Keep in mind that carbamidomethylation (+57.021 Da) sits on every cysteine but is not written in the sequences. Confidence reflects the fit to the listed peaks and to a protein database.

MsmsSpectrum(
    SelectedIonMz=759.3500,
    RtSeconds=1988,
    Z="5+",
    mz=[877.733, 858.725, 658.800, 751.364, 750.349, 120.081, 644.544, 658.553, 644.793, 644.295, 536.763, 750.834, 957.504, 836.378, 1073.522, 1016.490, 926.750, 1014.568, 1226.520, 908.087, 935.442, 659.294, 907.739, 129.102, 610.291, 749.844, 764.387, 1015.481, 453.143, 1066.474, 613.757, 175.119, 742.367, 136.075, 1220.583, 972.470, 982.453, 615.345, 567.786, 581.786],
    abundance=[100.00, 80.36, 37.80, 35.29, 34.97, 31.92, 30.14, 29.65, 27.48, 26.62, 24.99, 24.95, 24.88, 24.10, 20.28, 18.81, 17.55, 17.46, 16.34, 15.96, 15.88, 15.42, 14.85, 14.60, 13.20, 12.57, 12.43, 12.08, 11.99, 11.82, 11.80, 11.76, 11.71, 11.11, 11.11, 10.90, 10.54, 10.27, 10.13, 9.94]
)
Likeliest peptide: no confident match
Measured neutral mass: 3791.714 Da

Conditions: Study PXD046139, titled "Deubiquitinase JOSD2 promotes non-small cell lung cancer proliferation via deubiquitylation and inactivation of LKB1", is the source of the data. Species sampled: Homo sapiens. Recorded for this sample: material: cell lysate affinity pull-down. The digesting enzyme was trypsin. Fragmentation: HCD; instrument: Q Exactive Plus.